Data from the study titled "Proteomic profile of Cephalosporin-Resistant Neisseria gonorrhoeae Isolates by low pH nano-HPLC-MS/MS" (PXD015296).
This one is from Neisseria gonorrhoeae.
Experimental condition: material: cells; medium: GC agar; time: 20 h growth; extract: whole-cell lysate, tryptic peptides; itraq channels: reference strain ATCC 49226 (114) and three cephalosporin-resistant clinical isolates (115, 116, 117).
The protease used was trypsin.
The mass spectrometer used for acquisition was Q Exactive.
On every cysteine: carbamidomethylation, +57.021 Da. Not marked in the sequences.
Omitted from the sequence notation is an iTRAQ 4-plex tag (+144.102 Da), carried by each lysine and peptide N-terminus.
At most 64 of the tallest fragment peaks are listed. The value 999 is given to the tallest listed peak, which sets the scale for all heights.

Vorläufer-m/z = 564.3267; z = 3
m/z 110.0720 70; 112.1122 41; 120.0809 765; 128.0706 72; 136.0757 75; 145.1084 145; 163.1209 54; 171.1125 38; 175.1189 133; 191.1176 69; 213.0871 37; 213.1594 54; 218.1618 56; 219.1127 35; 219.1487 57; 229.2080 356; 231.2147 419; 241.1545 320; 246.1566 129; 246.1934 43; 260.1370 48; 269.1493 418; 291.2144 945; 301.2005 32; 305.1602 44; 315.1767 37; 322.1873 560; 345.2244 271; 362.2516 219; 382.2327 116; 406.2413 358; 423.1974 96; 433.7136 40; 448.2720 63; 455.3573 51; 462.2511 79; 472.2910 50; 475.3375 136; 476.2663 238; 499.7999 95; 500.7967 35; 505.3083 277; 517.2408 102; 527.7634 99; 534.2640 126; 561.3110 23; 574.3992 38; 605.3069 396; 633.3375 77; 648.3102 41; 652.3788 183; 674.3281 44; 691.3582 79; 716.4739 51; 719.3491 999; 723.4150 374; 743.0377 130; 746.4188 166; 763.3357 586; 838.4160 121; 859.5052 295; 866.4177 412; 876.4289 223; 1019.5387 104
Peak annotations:
mz,ion
291.2144,y1
362.2516,y2
475.3375,y3
574.3992,y4
716.4739,y6
260.1370,b1
423.1974,b2
648.3102,b4
763.3357,b5
876.4289,b6
345.2244,y2-NH3
136.0757,immonium Y
145.1084,intact tag
Top candidate: DYPQDIVAAVLAK, 0.99
Mods: only the fixed ones
Backbone bonds with an ion: 10 of 12
Source protein: Glycine--tRNA ligase beta subunit (glyS, Q5F4Y7)
Protein positions: 538-550
Taxon: Neisseria gonorrhoeae
Observed mass: 1689.958 Da
Cleavage: one end was not made by the enzyme
Order not fixed by the main ion series: P3-Q4